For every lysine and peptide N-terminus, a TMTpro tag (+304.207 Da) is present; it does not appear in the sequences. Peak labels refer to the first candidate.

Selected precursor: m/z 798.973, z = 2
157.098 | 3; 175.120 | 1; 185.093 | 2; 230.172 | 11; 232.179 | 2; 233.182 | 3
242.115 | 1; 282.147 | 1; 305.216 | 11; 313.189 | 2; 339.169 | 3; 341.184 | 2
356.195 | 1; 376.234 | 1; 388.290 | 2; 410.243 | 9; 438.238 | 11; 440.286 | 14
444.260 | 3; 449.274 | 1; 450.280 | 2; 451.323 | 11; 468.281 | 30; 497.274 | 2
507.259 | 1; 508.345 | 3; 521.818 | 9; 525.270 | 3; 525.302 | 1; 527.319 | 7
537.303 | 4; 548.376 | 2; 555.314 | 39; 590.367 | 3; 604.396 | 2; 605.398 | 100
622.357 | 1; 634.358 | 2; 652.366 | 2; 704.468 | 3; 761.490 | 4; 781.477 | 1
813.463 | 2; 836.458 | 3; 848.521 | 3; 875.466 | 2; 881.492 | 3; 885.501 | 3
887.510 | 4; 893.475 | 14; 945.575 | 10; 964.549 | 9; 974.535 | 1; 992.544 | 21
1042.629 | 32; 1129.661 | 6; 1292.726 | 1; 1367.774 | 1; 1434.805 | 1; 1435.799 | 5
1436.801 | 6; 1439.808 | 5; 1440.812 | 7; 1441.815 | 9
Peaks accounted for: 451.323 -> y1 | 508.345 -> y2 | 605.398 -> y3 | 704.468 -> y4 | 761.490 -> y5 | 848.521 -> y6 | 945.575 -> y7 | 1042.629 -> y8 | 521.818 -> y8^2 | 1129.661 -> y9 | 468.281 -> b1 | 555.314 -> b2 | 652.366 -> b3 | 836.458 -> b5 | 893.475 -> b6 | 992.544 -> b7 | 537.303 -> b2-H2O | 634.358 -> b3-H2O | 875.466 -> b6-H2O | 974.535 -> b7-H2O | 440.286 -> a1 | 527.319 -> a2 | 964.549 -> a7 | 157.098 -> internal GV | 185.093 -> internal SP | 242.115 -> internal PSG | 282.147 -> internal SPP | 339.169 -> internal PPSG | 341.184 -> internal PSGV | 438.238 -> internal PPSGV | 305.216 -> cleaved tag
First choice: YSPPSGVPGK
Certainty: 0.99
Mods: only the fixed ones; Formula: C61[13C]14H119N13[15N]4O20; Cleavages seen: 9 of 9; Residues whose order the peaks leave open: none

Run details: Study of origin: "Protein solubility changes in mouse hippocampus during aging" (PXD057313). The sample was obtained from Mus musculus. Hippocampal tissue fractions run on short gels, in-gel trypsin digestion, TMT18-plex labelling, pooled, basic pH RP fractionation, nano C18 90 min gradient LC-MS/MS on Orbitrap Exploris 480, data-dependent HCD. Experimental condition: run type: fraction series; material: hippocampus; fraction: 6. Digestion enzyme: trypsin. Fragment spectra were generated by HCD and measured on Orbitrap Exploris 480.